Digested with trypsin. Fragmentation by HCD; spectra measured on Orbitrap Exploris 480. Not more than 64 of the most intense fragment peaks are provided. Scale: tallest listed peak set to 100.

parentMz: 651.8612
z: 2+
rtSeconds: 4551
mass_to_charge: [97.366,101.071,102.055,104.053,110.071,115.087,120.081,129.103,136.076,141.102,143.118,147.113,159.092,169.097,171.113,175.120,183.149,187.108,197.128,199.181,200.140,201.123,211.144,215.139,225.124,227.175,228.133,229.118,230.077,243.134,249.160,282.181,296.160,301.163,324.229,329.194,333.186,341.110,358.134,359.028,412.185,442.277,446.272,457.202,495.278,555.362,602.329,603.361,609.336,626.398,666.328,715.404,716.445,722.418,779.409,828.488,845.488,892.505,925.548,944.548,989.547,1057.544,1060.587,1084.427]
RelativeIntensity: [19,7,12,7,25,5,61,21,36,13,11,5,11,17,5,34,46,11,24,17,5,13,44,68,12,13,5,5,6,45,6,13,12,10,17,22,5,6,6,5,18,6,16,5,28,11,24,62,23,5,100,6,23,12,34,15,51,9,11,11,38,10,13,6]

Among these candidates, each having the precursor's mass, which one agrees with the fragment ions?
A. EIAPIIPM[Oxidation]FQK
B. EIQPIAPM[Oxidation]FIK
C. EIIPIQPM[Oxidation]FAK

Candidate A. b and y ions matched: 7 for A, 3 for B and 3 for C.

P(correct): 99%
Peak assignments: [(147.113, "y1"), (666.328, "y5"), (779.409, "y6"), (989.547, "y8"), (495.278, "y8++"), (1060.587, "y9"), (243.134, "b2"), (129.103, "y1-H2O"), (602.329, "y5-CH4SO"), (925.548, "y8-CH4SO"), (225.124, "b2-H2O"), (296.160, "b3-H2O"), (102.055, "a1"), (215.139, "a2"), (282.181, "internal IAP"), (324.229, "internal PII"), (101.071, "Imm-Q"), (104.053, "Imm-M"), (120.081, "Imm-F")]
Probable co-eluting peptide: AGDNVEIPAFLR (2+), giving y1 175.120, b4 358.134, b5 457.202, y5 603.361, y6 716.445, y7 845.488